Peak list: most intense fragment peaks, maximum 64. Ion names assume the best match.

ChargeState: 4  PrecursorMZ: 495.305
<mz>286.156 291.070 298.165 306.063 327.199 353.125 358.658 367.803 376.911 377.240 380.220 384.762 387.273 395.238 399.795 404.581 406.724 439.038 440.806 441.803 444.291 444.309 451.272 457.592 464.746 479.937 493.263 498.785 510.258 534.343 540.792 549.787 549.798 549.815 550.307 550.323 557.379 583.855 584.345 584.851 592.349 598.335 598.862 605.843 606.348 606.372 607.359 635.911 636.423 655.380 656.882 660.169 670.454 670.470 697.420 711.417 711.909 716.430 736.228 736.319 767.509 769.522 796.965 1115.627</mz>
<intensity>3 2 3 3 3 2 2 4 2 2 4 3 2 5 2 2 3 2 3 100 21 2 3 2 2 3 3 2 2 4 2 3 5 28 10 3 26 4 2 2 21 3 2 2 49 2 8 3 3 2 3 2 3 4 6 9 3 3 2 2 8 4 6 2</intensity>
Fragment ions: 387.273 y3; 444.291 y4; 557.379 y5; 670.454 y6; 767.509 y7; 440.806 y8²⁺; 584.345 y16³⁺; 464.746 b8²⁺; 549.798 b10²⁺; 606.348 b11²⁺; 711.417 b13²⁺; 327.199 b6-NH3²⁺; 540.792 b10-H2O²⁺
Likeliest peptide: ARRSKAEELGLPILGVLR
P(correct): 90%
Other contenders: none
Theoretical neutral mass: 1977.1847 Da; Share of listed intensity explained: 31%; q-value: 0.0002; Order not fixed by the main ion series: A1-R2, R3-E8, L9-G10, V16-R18

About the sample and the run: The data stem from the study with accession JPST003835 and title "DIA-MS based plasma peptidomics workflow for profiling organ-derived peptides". Sample species: Mus musculus. Recorded for this sample: material: liver; extract: endogenous peptide extract. The spectra come from peptides that were not subjected to protease digestion. The peptides were measured on timsTOF HT.